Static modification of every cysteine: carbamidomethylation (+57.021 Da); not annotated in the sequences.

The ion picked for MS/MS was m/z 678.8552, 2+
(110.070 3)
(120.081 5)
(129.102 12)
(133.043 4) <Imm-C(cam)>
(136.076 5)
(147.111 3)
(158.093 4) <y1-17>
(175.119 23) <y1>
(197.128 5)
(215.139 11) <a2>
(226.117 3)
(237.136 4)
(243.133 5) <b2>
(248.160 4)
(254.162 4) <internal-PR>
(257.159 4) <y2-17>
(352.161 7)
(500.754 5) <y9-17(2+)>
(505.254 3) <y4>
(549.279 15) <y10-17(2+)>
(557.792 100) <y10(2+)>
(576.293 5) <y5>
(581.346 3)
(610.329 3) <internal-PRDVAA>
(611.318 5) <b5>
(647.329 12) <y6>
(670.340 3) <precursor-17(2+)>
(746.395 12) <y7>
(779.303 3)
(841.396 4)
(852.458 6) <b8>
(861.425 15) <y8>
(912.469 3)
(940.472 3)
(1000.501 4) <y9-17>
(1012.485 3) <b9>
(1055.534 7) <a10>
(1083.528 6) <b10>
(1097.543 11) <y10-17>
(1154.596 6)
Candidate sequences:
  LEPRDVAACAVR | 99%
Molecular formula: C56H97N19O18S
Theoretical neutral mass: 1355.6980 Da
Explained intensity: 79%
Bonds covered: 9 of 11
Order not fixed by the main ion series: L1-E2, P3-R4

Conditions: MS2 fragmentation method: HCD. Sample: chemically synthesised peptides.